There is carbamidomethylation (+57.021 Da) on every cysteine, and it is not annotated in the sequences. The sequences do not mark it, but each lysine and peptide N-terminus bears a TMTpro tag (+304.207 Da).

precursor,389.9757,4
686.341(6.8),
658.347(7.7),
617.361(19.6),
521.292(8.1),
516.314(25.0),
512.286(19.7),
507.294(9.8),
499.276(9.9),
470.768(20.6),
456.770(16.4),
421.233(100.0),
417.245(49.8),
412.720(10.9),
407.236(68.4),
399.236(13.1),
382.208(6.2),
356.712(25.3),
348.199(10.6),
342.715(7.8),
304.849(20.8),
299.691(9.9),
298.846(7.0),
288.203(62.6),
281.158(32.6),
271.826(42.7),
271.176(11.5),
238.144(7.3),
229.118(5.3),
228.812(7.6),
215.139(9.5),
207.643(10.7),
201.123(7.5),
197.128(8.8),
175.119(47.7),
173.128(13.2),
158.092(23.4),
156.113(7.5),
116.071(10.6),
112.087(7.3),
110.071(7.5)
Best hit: HRNEVTVELR - firm
PTMs: only the fixed ones
Precursor mass error: -1.2 ppm
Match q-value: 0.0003
Taxon: Homo sapiens
Identified fragments: 110.071 (imm. H), 112.087 (imm. R-NH3), 158.092 (y1-NH3), 173.128 (int VT-CO), 175.119 (y1), 201.123 (int VT), 229.118 (int EV), 238.144 (b3 3+), 271.176 (y2-NH3), 281.158 (b4 3+), 288.203 (y2), 299.691 (b2 2+), 348.199 (b3-NH3 2+), 356.712 (b3 2+), 399.236 (y3-H2O), 412.720 (b4-NH3 2+), 417.245 (y3), 421.233 (b4 2+), 470.768 (b5 2+), 512.286 (b6-H2O 2+), 516.314 (y4), 521.292 (b6 2+), 617.361 (y5)

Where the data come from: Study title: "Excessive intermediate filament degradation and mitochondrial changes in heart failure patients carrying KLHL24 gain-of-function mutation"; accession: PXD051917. Derived from Homo sapiens. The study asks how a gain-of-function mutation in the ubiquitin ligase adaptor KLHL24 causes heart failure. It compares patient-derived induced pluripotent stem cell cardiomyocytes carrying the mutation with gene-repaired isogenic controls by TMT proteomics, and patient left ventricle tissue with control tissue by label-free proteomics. Digestion was done with trypsin. Instrument used: Orbitrap Exploris 480. Fragmentation used: HCD.